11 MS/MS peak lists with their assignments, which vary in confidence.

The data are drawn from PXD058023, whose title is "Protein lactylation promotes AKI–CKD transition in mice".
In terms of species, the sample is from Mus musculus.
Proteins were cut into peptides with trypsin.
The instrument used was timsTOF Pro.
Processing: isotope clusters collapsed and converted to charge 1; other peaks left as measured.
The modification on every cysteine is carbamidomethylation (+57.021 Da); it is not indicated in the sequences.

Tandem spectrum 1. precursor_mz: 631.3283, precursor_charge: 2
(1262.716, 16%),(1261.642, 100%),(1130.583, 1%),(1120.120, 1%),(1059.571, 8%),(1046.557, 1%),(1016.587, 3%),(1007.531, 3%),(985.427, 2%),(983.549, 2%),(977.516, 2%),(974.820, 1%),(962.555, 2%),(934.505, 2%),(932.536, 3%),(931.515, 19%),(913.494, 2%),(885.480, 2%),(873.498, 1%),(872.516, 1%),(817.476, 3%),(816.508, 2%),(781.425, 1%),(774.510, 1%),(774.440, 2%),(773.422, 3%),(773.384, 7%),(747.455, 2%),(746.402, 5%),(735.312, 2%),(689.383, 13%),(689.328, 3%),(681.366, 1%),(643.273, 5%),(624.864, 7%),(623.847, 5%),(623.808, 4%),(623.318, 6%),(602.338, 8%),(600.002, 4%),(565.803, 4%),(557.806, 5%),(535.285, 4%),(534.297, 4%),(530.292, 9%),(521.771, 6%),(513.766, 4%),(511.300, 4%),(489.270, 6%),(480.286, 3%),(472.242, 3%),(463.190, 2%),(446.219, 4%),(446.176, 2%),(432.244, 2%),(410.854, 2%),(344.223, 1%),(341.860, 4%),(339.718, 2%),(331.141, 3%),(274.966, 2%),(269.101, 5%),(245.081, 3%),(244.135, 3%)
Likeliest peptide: MAQDK(hib)INDIK (0.90)
Elemental formula: C53H92N14O19S
From protein: DNA repair protein RAD50 (Rad50, P70388)
Taxon: Mus musculus
Measured neutral mass: 1260.642 Da
Assigned peaks:
parent+	1261.642
y(7)+	931.515
y(8)++	530.292
y(8)+	1059.571
b(6)+	773.384
y(4)+	489.270
y(8)-NH3++	521.771
b(5)-NH3+	643.273
y(9)++	565.803
y(4)-NH3+	472.242
b(3)+	331.141
b(8)-NH3+	985.427
y(7)-H2O+	913.494
b(4)+	446.176
y(9)+	1130.583

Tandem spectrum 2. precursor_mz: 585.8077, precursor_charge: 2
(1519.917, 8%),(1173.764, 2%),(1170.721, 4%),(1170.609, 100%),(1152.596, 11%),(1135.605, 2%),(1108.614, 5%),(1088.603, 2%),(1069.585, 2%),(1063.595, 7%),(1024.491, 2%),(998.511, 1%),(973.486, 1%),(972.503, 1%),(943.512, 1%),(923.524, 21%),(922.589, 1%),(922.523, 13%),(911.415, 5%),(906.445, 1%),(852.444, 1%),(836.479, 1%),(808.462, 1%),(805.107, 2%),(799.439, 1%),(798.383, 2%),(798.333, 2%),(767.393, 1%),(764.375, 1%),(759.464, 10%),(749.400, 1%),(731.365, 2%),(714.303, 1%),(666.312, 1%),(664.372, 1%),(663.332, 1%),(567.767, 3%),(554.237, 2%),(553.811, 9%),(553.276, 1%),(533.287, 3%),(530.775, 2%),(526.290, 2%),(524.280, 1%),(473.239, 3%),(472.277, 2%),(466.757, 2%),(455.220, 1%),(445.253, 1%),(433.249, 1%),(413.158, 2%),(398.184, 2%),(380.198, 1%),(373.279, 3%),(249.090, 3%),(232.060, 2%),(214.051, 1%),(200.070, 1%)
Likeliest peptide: TM(ox)YGK(hib)DLIK (0.35)
Measured neutral mass: 1169.601 Da
Assigned peaks:
parent+	1170.609
y(7)+	922.523
y(6)+	759.464
parent-CH4SO++	553.811
b(7)+	911.415
b(2)+	249.090
y(3)+	373.279
b(6)+	798.333
b(8)+	1024.491

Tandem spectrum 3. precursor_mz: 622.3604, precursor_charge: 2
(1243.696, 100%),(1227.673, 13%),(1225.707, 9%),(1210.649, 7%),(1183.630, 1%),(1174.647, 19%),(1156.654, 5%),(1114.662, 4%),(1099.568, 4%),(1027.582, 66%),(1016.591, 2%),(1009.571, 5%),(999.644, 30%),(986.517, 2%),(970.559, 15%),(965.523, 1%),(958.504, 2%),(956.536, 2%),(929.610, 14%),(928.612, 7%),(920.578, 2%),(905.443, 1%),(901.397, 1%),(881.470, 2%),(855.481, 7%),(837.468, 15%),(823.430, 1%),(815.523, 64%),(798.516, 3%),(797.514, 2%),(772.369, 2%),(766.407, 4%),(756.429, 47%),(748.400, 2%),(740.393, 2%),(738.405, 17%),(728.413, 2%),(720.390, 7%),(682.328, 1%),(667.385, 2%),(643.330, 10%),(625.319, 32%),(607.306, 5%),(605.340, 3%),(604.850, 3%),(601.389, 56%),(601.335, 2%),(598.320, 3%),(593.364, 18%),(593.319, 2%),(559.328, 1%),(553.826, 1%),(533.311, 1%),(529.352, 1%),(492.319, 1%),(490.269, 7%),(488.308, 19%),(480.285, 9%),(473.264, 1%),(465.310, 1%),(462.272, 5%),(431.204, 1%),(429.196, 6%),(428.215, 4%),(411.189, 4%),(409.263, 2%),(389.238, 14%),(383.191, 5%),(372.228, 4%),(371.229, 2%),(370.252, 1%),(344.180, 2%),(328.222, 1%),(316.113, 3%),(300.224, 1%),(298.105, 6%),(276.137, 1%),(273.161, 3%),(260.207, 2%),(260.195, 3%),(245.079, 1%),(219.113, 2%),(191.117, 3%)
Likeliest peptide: EDALK(hib)LVELK (0.90)
Elemental formula: C56H98N12O19
From protein: Pyruvate dehydrogenase protein X component, mitochondrial (Pdhx, Q8BKZ9)
Taxon: Mus musculus
Measured neutral mass: 1242.706 Da
Assigned peaks:
y(6)+	815.523
y(5)+	601.389
b(5)-H2O+	625.319
y(8)+	999.644
y(4)+	488.308
b(6)-H2O+	738.405
b(7)-H2O+	837.468
y(3)+	389.238
b(5)+	643.330
b(7)+	855.481
y(7)+	928.612
b(3)-H2O+	298.105
b(4)+	429.196
b(4)-H2O+	411.189
y(9)+	1114.662
y(2)+	260.195
b(3)+	316.113
y(6)-H2O+	797.514
y(3)-H2O+	371.229
b(2)+	245.079
internal LK(hib)	328.222

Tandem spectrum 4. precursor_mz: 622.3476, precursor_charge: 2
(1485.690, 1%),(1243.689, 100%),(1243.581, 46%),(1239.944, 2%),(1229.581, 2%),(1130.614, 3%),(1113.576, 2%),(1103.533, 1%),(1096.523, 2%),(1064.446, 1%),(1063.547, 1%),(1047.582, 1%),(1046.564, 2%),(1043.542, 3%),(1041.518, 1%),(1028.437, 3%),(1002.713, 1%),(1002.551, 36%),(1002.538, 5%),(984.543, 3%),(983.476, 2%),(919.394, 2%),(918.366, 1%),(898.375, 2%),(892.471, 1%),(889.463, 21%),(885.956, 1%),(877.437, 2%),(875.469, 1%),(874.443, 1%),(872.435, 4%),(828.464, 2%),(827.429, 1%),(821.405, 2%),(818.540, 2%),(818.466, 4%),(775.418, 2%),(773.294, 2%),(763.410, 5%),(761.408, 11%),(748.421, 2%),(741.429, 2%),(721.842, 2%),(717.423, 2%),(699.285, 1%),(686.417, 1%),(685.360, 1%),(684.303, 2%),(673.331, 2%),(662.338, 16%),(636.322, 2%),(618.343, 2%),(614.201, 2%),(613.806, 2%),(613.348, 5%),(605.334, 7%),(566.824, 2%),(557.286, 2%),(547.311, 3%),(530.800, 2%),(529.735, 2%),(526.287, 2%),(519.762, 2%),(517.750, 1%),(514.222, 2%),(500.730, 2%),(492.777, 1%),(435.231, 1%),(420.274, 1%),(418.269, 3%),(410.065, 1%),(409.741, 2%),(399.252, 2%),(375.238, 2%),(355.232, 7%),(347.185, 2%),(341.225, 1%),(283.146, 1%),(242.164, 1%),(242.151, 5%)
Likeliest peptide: LQIQVDEK(hib)GK (0.70); or LQIQVDEKGK(hib) (0.20)
From protein: Iron-sulfur cluster assembly enzyme ISCU (Iscu, Q9D7P6)
Taxon: Mus musculus
Measured neutral mass: 1242.681 Da
Assigned peaks (first sequence):
parent+	1243.689
y(8)+	1002.551
y(7)+	889.463
y(5)+	662.338
y(6)+	761.408
b(3)+	355.232
b(2)+	242.151
parent-H2O++	613.348
y(7)-NH3+	872.435
y(8)-H2O+	984.543
y(9)+	1130.614
y(4)+	547.311
y(3)+	418.269
y(9)-NH3+	1113.576
y(8)-H2O++	492.777

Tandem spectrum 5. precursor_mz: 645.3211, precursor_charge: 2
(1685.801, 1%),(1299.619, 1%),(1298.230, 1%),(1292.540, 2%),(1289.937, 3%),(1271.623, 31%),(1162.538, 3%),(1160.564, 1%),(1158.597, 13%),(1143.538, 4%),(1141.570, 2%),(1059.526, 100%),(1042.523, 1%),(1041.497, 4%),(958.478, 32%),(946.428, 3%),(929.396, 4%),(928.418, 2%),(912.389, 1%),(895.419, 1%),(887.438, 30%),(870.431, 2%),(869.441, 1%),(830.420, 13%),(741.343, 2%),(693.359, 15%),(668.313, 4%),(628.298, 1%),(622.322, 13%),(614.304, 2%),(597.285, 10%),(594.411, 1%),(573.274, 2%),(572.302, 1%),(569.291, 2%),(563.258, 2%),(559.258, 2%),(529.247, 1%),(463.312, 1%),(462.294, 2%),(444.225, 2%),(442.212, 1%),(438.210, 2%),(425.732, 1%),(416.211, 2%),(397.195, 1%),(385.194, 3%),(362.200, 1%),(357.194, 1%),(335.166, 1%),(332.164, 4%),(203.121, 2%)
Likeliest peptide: MVTAGHACTK(hib)K (0.90)
Elemental formula: C53H92N16O17S2
From protein: Fructose-bisphosphate aldolase B (Aldob, Q91Y97)
Taxon: Mus musculus
Measured neutral mass: 1288.628 Da
Peptide ends: one end was not made by the enzyme
Assigned peaks:
y(9)+	1059.526
y(8)+	958.478
y(7)+	887.438
y(5)+	693.359
y(4)+	622.322
y(6)+	830.420
y(10)+	1158.597
b(6)+	597.285
b(7)+	668.313
b(10)+	1143.538
b(3)+	332.164
b(9)+	929.396
b(4)-H2O+	385.194
y(7)++	444.225
a(6)+	569.291
y(10)-NH3+	1141.570
y(3)+	462.294
a(2)+	203.121
b(10)-H2O++	563.258
b(5)-H2O+	442.212
y(7)-H2O+	869.441

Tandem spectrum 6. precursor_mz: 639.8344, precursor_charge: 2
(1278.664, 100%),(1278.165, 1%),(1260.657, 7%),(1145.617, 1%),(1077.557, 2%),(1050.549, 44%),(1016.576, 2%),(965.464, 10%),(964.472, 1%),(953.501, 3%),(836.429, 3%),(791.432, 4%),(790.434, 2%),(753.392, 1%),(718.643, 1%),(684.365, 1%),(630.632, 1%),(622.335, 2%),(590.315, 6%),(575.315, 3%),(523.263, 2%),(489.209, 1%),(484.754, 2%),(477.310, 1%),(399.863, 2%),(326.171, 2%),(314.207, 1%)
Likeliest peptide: VK(hib)EDVVNYAR (0.40)
Measured neutral mass: 1277.654 Da
Assigned peaks:
parent+	1278.664
y(8)+	965.464
y(9)++	590.315
y(7)+	836.429
y(4)+	523.263
y(5)+	622.335
b(2)+	314.207

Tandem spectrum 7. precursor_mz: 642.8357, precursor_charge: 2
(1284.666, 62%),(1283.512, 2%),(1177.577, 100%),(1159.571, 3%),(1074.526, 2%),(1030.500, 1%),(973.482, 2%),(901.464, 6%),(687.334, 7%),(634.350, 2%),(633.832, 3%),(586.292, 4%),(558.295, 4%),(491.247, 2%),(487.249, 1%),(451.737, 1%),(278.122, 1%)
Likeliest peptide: LPTTM(ox)K(but)NHEK (0.25); or LPTTM(ox)KNHEK(but) (0.10)
Measured neutral mass: 1283.657 Da
Assigned peaks (first sequence):
parent+	1284.666
y(9)++	586.292
parent-H2O++	633.832
y(7)+	973.482
y(8)+	1074.526
y(7)++	487.249

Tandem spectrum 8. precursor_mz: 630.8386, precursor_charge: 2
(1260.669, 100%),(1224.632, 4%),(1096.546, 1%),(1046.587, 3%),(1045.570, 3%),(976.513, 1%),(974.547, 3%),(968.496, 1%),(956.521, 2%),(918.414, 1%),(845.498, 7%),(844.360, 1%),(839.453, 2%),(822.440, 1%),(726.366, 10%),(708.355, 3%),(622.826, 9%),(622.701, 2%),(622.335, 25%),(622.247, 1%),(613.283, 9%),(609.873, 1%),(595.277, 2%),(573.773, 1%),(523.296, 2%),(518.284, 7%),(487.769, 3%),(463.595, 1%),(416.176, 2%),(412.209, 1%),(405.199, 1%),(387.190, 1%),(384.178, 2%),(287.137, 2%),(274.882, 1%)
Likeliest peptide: QSAEK(hib)LIEEK (0.90)
Elemental formula: C54H93N13O21
From protein: Nucleolar RNA helicase 2 (Ddx21, Q9JIK5)
Taxon: Mus musculus
Measured neutral mass: 1259.663 Da
Assigned peaks:
parent+	1260.669
parent-NH3++	622.335
b(6)-NH3+	726.366
b(5)-NH3+	613.283
y(6)+	845.498
y(4)+	518.284
y(7)+	974.547
y(8)+	1045.570
y(7)++	487.769
b(7)-NH3+	839.453
b(3)+	287.137
y(8)++	523.296
b(4)+	416.176
y(7)-H2O+	956.521
y(3)-H2O+	387.190
b(8)-NH3+	968.496
y(3)+	405.199
b(9)-H2O+	1096.546

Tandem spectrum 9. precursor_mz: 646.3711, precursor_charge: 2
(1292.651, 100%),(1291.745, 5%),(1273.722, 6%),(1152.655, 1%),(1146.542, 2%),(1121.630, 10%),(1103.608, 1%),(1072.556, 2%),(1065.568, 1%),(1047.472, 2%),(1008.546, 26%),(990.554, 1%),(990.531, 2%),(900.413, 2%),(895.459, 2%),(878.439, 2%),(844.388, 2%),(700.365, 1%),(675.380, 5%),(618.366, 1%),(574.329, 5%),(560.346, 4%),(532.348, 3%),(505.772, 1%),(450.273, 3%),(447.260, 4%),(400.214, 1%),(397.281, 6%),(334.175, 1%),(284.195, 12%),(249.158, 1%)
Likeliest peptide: GILLYGTK(lac)AQR (0.90)
Elemental formula: C58H98N16O17
From protein: Very long-chain specific acyl-CoA dehydrogenase, mitochondrial (Acadvl, P50544)
Taxon: Mus musculus
Measured neutral mass: 1290.728 Da
Assigned peaks:
y(8)+	1008.546
b(3)+	284.195
y(9)+	1121.630
b(4)+	397.281
y(5)+	675.380
y(4)+	574.329
b(5)+	560.346
internal LLYG	447.260
a(5)+	532.348
y(7)-NH3+	878.439
y(8)-H2O+	990.531
y(7)+	895.459
y(9)-H2O+	1103.608
internal LYG	334.175

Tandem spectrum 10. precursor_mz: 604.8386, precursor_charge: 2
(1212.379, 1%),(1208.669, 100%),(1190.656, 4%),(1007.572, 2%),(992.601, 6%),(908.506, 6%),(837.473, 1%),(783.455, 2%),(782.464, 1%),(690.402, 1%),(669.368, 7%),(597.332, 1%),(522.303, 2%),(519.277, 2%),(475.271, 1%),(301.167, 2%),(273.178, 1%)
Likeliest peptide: ESPLLFK(lac)FR (0.35)
Measured neutral mass: 1207.663 Da
Assigned peaks:
parent+	1208.669
y(4)+	669.368
y(7)+	992.601
y(3)+	522.303
y(5)+	782.464

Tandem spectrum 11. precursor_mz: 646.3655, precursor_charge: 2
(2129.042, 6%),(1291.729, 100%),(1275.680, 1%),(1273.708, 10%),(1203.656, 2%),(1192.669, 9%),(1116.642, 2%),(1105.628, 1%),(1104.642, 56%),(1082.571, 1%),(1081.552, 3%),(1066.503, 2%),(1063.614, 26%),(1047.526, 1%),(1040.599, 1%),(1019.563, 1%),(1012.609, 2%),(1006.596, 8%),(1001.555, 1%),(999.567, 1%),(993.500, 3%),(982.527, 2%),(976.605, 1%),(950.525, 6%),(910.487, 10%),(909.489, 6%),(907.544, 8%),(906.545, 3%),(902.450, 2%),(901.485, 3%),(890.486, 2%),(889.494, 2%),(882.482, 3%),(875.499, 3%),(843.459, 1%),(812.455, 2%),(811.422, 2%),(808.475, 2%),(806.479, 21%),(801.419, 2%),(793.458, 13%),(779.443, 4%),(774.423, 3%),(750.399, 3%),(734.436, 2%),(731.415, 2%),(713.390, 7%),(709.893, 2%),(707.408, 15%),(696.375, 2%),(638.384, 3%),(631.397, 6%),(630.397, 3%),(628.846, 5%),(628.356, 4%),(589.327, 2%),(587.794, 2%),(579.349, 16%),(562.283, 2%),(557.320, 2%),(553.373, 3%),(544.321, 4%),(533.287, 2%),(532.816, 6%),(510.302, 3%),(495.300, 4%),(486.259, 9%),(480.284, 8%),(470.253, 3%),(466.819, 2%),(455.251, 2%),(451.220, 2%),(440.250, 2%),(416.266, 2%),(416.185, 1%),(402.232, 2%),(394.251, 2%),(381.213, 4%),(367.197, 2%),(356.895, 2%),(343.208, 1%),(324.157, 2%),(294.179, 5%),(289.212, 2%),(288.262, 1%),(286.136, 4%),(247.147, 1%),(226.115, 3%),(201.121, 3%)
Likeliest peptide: VEGK(lac)VQVSVFK (0.90)
Elemental formula: C59H98N14O18
From protein: Argininosuccinate synthase (Ass1, P16460)
Taxon: Mus musculus
Measured neutral mass: 1290.716 Da
Assigned peaks:
parent+	1291.729
y(9)+	1063.614
y(7)+	806.479
y(5)+	579.349
y(6)+	707.408
b(4)+	486.259
y(10)+	1192.669
y(4)+	480.284
y(8)+	1006.596
b(6)+	713.390
y(2)+	294.179
b(3)+	286.136
a(2)+	201.121
b(7)+	812.455